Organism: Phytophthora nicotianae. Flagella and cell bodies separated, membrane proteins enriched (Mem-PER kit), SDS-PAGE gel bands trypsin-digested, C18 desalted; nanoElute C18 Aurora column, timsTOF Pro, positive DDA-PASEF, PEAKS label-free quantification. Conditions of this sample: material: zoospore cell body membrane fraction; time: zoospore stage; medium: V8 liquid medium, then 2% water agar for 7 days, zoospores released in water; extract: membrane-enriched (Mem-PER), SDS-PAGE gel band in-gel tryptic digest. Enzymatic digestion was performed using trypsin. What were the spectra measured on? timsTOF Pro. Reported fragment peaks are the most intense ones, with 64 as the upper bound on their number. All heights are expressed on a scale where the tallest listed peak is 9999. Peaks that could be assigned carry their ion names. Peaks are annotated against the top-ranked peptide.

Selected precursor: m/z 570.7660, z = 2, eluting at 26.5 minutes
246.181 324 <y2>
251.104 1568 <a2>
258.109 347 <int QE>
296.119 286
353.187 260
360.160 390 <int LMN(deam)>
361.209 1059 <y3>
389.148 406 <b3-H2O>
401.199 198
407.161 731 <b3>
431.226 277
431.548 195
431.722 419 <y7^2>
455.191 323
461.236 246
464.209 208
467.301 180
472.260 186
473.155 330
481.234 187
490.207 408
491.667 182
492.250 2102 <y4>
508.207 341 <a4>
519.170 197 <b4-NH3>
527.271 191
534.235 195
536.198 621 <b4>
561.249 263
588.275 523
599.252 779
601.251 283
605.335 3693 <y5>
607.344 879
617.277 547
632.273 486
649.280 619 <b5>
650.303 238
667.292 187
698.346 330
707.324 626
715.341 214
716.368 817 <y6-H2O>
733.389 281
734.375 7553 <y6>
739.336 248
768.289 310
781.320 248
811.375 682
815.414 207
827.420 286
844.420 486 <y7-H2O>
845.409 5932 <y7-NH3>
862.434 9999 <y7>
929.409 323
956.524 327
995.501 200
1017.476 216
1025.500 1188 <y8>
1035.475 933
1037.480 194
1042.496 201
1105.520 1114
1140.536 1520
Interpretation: DYQELMN(deam)VK, probability 99%
Mods: deamidation on N7
Formula: C49H77N11O18S
Theoretical neutral mass: 1139.5169 Da
Error: +0.5 ppm
Explained intensity: 70%
Backbone bonds with an ion: 7 of 8
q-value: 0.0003